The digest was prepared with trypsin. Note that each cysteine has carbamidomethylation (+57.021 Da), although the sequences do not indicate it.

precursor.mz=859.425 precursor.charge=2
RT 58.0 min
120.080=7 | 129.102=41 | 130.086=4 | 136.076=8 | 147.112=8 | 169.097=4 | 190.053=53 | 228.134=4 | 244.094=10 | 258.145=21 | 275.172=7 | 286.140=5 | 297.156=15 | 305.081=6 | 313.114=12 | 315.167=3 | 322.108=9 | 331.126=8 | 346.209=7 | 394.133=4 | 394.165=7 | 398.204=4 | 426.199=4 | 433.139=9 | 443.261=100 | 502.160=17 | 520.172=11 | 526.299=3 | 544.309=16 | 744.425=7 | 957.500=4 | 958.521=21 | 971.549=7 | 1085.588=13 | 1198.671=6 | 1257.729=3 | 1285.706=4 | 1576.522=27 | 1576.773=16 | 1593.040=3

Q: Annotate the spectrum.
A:
y1-H2O	129.102
y1-NH3	130.086
y1	147.112
int(PA)	169.097
b1	190.053
int(LN)	228.134
int(DQ)	244.094
y2-NH3	258.145
y2	275.172
int(PAQ)	297.156
b2	305.081
int(DQS-H2O)	313.114
int(SLN)	315.167
int(DQS)	331.126
y3	346.209
int(TPAQ)	398.204
b3	433.139
y4	443.261
b4-H2O	502.160
b4	520.172
y5-H2O	526.299
y5	544.309
y7	744.425
y9	971.549
y10	1085.588
y11	1198.671
y12	1285.706

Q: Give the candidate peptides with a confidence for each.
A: [+42.0106]-M[+15.9949]DQSLNLNSLTPAQK
Confidence in the match: very strong

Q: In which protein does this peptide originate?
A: Mitochondrial import inner membrane translocase subunit (G4VKK3), residues 1 to 15.

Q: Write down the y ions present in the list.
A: y1, y2, y3, y4, y5, y7, y9, y10, y11 and y12.